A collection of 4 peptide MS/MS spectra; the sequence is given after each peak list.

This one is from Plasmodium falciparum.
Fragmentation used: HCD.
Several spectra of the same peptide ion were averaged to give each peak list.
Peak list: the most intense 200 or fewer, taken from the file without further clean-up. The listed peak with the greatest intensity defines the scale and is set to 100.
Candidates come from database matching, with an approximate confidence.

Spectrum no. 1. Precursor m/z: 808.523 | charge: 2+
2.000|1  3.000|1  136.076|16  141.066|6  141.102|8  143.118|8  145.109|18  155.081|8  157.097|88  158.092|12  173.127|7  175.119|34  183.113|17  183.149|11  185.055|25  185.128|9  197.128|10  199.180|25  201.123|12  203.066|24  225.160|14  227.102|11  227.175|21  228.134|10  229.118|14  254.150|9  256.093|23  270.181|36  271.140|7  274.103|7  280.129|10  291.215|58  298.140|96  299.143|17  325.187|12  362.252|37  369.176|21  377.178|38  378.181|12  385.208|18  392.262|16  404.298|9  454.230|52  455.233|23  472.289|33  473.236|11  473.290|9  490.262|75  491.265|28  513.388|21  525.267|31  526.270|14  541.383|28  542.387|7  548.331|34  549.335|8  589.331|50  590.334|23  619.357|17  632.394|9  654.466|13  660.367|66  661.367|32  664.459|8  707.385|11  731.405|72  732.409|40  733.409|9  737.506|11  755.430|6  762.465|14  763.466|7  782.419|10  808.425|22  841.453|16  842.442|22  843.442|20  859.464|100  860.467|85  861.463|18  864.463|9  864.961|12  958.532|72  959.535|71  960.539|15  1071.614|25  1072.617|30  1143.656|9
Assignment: (itraq4)-ILGLLTVTLWAK(itraq4) [90%]
Marked peaks: whole tag = 145.11, y1 = 291.22, y2 = 362.25, a4 = 513.39, b4 = 541.38, b4 M+1 = 542.39, y3 = 548.33, y3 M+1 = 549.34, b5 = 654.47, b6-H2O = 737.51, y5 = 762.47, y5 M+1 = 763.47

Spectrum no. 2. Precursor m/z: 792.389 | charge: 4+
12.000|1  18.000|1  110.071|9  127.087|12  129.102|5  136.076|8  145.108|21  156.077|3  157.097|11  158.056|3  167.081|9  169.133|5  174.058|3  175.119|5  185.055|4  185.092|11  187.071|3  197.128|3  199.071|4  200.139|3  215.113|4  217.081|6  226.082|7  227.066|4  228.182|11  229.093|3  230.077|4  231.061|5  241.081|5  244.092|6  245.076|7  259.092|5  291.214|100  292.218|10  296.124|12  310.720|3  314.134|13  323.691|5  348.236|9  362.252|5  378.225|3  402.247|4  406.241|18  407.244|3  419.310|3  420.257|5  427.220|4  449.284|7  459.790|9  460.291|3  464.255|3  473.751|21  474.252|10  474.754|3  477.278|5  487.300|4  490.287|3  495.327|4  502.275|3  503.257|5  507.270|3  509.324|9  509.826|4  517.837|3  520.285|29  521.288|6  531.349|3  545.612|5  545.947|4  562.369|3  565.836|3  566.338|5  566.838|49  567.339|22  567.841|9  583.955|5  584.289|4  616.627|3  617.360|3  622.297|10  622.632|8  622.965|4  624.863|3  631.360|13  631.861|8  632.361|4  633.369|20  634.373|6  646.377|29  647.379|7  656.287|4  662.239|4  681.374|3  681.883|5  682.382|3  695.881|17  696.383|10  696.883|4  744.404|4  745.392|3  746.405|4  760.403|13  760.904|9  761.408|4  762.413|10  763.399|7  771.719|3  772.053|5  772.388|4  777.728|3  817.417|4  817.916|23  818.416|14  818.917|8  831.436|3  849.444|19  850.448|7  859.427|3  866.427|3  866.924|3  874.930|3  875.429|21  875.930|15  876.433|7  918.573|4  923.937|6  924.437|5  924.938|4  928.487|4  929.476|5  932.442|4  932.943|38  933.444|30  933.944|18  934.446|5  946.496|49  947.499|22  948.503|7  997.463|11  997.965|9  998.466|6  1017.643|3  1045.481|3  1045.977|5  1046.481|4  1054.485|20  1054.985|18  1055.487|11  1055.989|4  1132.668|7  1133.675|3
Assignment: (itraq4)-K(itraq4)NDK(itraq4)VDEEEDDDENIPSELNDK(itraq4) [99%]
Marked peaks: whole tag = 145.11, int PS-CO = 157.10, int PS-H2O = 167.08, int PS = 185.09, int SE-H2O = 199.07, int SE = 217.08, int EN-H2O = 226.08, int DE-H2O = 227.07, int ND = 230.08, int DD = 231.06, int EE-H2O = 241.08, int EN = 244.09, int DE = 245.08, int EE = 259.09, y1 = 291.21, y1 M+1 = 292.22, int PSE-H2O = 296.12, int PSE = 314.13, b3++ = 323.69, b6+++ = 378.23, y2 = 406.24, y2 M+1 = 407.24, int IPSE = 427.22, b4++ = 459.79, b4++ M+1 = 460.29, b8+++ = 464.26, y7++ = 473.75, y7++ M+1 = 474.25, y7++ M+2 = 474.75, int DK(itraq4)V = 487.30, y3-H2O = 502.28, y3-NH3 = 503.26, b9+++ = 507.27, b5++ = 509.32, b5++ M+1 = 509.83, y3 = 520.29, y3 M+1 = 521.29, b2 = 531.35, b10+++ = 545.61, b10+++ M+1 = 545.95, b6++ = 566.84, b6++ M+1 = 567.34, b6++ M+2 = 567.84, b11+++ = 583.96, b11+++ M+1 = 584.29, b12+++ = 622.30, b12+++ M+1 = 622.63, b12+++ M+2 = 622.97, b7++ = 631.36, b7++ M+1 = 631.86, b7++ M+2 = 632.36, y4 = 633.37, y4 M+1 = 634.37, b3 = 646.38, b3 M+1 = 647.38, int PSELND = 656.29, b8++ = 695.88, b8++ M+1 = 696.38, b8++ M+2 = 696.88, y5-H2O = 744.40, y5-NH3 = 745.39, b9++ = 760.40, b9++ M+1 = 760.90, b9++ M+2 = 761.41, y5 = 762.41, b10++ = 817.92, b10++ M+1 = 818.42, b10++ M+2 = 818.92, y6-H2O = 831.44, y6 = 849.44, y6 M+1 = 850.45, b11-H2O++ = 866.43, b11-H2O++ M+1 = 866.92, b11++ = 875.43, b11++ M+1 = 875.93, b11++ M+2 = 876.43, b4 = 918.57, b12-H2O++ = 923.94, b12-H2O++ M+1 = 924.44, b12-H2O++ M+2 = 924.94, y7-H2O = 928.49, y7-NH3 = 929.48, b12++ = 932.94, b12++ M+1 = 933.44, b12++ M+2 = 933.94, b12++ M+3 = 934.45, y7 = 946.50, y7 M+1 = 947.50, y7 M+2 = 948.50, b13++ = 997.46, b13++ M+1 = 997.97, b13++ M+2 = 998.47, b5 = 1017.64, b14-H2O++ = 1045.48, b14-NH3++ = 1045.98, b14-NH3++ M+1 = 1046.48, b14++ = 1054.49, b14++ M+1 = 1054.99, b14++ M+2 = 1055.49, b14++ M+3 = 1055.99, b6 = 1132.67, b6 M+1 = 1133.68

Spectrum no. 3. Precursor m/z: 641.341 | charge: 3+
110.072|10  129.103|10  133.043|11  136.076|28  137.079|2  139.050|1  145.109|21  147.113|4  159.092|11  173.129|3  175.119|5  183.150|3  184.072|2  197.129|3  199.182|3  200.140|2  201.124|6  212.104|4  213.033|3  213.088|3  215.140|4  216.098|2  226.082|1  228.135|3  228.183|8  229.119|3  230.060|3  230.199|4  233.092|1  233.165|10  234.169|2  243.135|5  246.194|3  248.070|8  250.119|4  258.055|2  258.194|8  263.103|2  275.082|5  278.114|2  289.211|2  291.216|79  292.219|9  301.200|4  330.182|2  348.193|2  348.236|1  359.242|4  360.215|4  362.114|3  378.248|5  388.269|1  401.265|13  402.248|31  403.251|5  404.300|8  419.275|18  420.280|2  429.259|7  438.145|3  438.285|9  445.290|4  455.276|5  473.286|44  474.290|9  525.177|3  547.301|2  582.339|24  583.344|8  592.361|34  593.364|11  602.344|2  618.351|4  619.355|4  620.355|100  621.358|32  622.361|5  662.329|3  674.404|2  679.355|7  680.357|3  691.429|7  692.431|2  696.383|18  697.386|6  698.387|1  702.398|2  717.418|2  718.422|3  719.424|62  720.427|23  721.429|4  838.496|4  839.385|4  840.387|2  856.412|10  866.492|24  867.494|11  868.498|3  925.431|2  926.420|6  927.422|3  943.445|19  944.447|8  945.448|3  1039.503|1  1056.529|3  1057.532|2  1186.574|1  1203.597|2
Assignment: (itraq4)-LTNFVFLSC(cam)NYQK(itraq4) [99%]
Marked peaks: immonium C(cam) = 133.04, immonium Y = 136.08, immonium Y M+1 = 137.08, whole tag = 145.11, int LS-CO = 173.13, int LS = 201.12, int TN = 216.10, int SC(cam)-H2O = 230.06, a1 = 230.20, int SC(cam) = 248.07, int NY-CO = 250.12, b1 = 258.19, int C(cam)N = 275.08, int NY = 278.11, y1 = 291.22, y1 M+1 = 292.22, int FLS-H2O = 330.18, int FLS = 348.19, b2 = 359.24, int SC(cam)N = 362.11, y2-H2O = 401.27, y2-NH3 = 402.25, y2-NH3 M+1 = 403.25, y2 = 419.28, y2 M+1 = 420.28, int C(cam)NY = 438.15, a3 = 445.29, b3-H2O = 455.28, b3 = 473.29, b3 M+1 = 474.29, int SC(cam)NY = 525.18, y3 = 582.34, y3 M+1 = 583.34, a4 = 592.36, a4 M+1 = 593.36, b4-H2O = 602.34, b4 = 620.36, b4 M+1 = 621.36, b4 M+2 = 622.36, y4-NH3 = 679.36, y4-NH3 M+1 = 680.36, a5 = 691.43, a5 M+1 = 692.43, y4 = 696.38, y4 M+1 = 697.39, y4 M+2 = 698.39, b5-NH3 = 702.40, b5 = 719.42, b5 M+1 = 720.43, b5 M+2 = 721.43, a6 = 838.50, y5-NH3 = 839.39, y5-NH3 M+1 = 840.39, y5 = 856.41, b6 = 866.49, b6 M+1 = 867.49, b6 M+2 = 868.50, y6-H2O = 925.43, y6-NH3 = 926.42, y6-NH3 M+1 = 927.42, y6 = 943.45, y6 M+1 = 944.45, y6 M+2 = 945.45, y7-NH3 = 1039.50, y7 = 1056.53, y7 M+1 = 1057.53, y8-NH3 = 1186.57, y8 = 1203.60

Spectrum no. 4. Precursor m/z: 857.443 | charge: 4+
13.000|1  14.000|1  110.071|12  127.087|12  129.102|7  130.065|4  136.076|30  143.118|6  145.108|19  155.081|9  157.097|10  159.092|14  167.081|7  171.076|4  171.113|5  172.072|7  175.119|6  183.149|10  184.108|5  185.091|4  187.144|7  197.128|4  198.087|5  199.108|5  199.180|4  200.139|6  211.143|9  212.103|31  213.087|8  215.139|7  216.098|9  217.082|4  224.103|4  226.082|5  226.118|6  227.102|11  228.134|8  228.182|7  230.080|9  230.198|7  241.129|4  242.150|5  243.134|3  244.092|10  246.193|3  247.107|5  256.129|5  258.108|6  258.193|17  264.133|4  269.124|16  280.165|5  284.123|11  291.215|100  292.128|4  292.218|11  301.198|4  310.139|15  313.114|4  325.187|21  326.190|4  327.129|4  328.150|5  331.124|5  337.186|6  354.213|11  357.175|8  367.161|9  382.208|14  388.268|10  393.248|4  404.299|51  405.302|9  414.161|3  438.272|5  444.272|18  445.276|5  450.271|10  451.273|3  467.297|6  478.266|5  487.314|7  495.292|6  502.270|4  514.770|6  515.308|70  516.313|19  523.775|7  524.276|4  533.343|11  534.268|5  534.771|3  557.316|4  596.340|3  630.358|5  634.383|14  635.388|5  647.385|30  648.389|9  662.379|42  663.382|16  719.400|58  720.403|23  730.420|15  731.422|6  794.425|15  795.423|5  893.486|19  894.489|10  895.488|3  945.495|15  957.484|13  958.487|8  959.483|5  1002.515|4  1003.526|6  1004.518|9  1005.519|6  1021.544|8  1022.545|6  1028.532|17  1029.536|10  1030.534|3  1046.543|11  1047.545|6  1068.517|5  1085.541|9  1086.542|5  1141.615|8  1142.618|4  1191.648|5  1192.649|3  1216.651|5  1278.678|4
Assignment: (itraq4)-IWAFGPETIGPNLLTDNTSGIQYM(ox)NEIK(itraq4) [99%]
Marked peaks: int GP-CO = 127.09, immonium Y = 136.08, int IG-CO = 143.12, whole tag = 145.11, int GP = 155.08, immonium W = 159.09, int IG = 171.11, int PN-CO = 184.11, int TI-CO = 187.14, int TI-H2O = 197.13, int NT-H2O = 198.09, int PE-CO = 199.11, int NL-CO = 200.14, int PN = 212.10, int TI = 215.14, int NT = 216.10, int TD = 217.08, int NE-H2O = 226.08, int PE = 227.10, int NL = 228.13, int DN = 230.08, a1 = 230.20, int IQ = 242.15, int EI = 243.13, int NE = 244.09, b1 = 258.19, int QY-CO = 264.13, int GPN = 269.12, int GPE = 284.12, y1 = 291.22, int QY = 292.13, y1 M+1 = 292.22, int PET-H2O = 310.14, int TDN-H2O = 313.11, int PNL = 325.19, int PNL M+1 = 326.19, int PET = 328.15, int TDN = 331.12, int NEI = 357.18, int IGPN = 382.21, y2 = 404.30, y2 M+1 = 405.30, int PNLL = 438.27, b2 = 444.27, b2 M+1 = 445.28, a3 = 487.31, b3 = 515.31, b3 M+1 = 516.31, y3 = 533.34, y7-H2O++ = 534.27, y7-H2O++ M+1 = 534.77, y4-NH3 = 630.36, a4 = 634.38, a4 M+1 = 635.39, y4 = 647.39, y4 M+1 = 648.39, b4 = 662.38, b4 M+1 = 663.38, b5 = 719.40, b5 M+1 = 720.40, y5-CH4SO = 730.42, y5-CH4SO M+1 = 731.42, y5 = 794.43, y5 M+1 = 795.42, y6-CH4SO = 893.49, y6-CH4SO M+1 = 894.49, y6-CH4SO M+2 = 895.49, b7 = 945.50, y6 = 957.48, y6 M+1 = 958.49, y6 M+2 = 959.48, y7-CH4SO = 1021.54, y7-CH4SO M+1 = 1022.55, b8-H2O = 1028.53, b8-H2O M+1 = 1029.54, b8-H2O M+2 = 1030.53, b8 = 1046.54, b8 M+1 = 1047.55, y7-NH3 = 1068.52, y7 = 1085.54, y7 M+1 = 1086.54, b9-H2O = 1141.62, b9-H2O M+1 = 1142.62, y9-CH4SO = 1191.65, y9-CH4SO M+1 = 1192.65, b10 = 1216.65, y10-CH4SO = 1278.68